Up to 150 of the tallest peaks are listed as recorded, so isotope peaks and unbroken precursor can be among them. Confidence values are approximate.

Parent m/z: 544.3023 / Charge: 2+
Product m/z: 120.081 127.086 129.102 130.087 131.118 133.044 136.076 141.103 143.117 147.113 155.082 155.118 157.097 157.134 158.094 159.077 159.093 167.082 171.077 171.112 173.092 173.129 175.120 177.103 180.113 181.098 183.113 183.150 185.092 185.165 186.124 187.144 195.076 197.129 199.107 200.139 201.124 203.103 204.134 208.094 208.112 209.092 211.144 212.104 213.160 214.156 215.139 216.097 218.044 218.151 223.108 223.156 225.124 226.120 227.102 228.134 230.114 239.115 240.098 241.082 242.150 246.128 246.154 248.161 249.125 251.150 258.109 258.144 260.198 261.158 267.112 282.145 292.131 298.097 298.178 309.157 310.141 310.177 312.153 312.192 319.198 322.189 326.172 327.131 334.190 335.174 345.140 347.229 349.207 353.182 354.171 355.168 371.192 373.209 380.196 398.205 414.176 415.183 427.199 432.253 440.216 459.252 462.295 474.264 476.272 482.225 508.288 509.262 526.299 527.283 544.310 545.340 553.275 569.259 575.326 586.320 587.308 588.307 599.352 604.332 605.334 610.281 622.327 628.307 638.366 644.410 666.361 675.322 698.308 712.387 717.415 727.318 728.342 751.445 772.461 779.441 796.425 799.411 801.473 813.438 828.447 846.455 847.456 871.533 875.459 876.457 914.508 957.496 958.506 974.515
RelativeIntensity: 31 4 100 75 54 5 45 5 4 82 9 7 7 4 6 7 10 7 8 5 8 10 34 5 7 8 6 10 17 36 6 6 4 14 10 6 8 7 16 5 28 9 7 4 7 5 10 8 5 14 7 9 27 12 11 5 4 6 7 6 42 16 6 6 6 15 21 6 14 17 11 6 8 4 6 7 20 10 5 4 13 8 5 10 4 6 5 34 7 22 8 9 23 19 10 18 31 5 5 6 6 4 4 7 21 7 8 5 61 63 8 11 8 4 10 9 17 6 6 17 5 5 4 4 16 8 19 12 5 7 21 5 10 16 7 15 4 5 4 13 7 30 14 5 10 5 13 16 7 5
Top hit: LQELQESLK, very strong, 99%
Mods: none
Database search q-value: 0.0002
Protein: Sec-independent protein translocase protein TatB (tatB, B4EWD3)
Protein positions: 56-64
Protein's organism: Proteus mirabilis
Residues whose order the peaks leave open: none
Fragment matches: 147.113 (y1); 260.198 (y2); 347.229 (y3); 476.272 (y4); 604.332 (y5); 717.415 (y6); 846.455 (y7); 974.515 (y8); 242.150 (b2); 371.192 (b3); 129.102 (y1-H2O); 130.087 (y1-NH3); 586.320 (y5-H2O); 587.308 (y5-NH3); 828.447 (y7-H2O); 957.496 (y8-NH3); 225.124 (b2-NH3); 353.182 (b3-H2O); 214.156 (a2); 327.131 (QES-H2O internal); 345.140 (QES internal); 588.307 (y5-NH3 13C); 605.334 (y5 13C); 847.456 (y7 13C); 958.506 (y8-NH3 13C)

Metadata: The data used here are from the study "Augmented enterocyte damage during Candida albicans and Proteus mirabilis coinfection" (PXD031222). The study covers Candida albicans and Proteus mirabilis HI4320. Recorded for this sample: strain: HI4320; medium: KBM cell culture medium; treatment: none (unconditioned medium); time: 5 h. The digest was prepared with trypsin. Acquired on Q Exactive HF.